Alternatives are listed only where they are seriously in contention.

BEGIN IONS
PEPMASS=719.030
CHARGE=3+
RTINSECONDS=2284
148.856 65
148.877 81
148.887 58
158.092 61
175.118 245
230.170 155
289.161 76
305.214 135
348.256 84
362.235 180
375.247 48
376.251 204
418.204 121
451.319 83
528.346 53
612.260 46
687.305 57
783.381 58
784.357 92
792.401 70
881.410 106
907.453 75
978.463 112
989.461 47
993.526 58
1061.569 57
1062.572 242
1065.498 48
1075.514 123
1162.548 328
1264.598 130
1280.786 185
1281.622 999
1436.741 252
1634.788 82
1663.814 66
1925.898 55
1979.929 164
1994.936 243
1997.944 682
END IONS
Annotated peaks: 175.12 [y1], 792.40 [y8], 1065.50 [y11], 1162.55 [y12], 1634.79 [y17], 993.53 [b7], 783.38 [b13^2+], 158.09 [y1-17], 305.21 [intact tag]
Peptide: [TMTpro]-SEGTSARPGSEAMVASSAR
Confidence: 90%
Mods: a TMTpro tag on the N-terminus; Molecular formula: C80[13C]7H148N26[15N]2O33S; Matched intensity: 18%; Taxon: Mus musculus; Stretches of unproven order: S1-E2, G3-R7, G9-E11, A12-M13, V14-A18

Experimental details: organism=Mus musculus. Cell lysis in SDS/TEAB, S-trap trypsin digestion, TMTpro labelling, basic pH fractionation into 12 concatenated fractions; part analysed as total proteome, rest Fe-NTA phosphopeptide enriched; nanoLC C18 120 min gradient, Orbitrap Eclipse DDA. The sample: material: chondrocytes; extract: total protein (unenriched); fraction: 02. Protein cleavage by trypsin.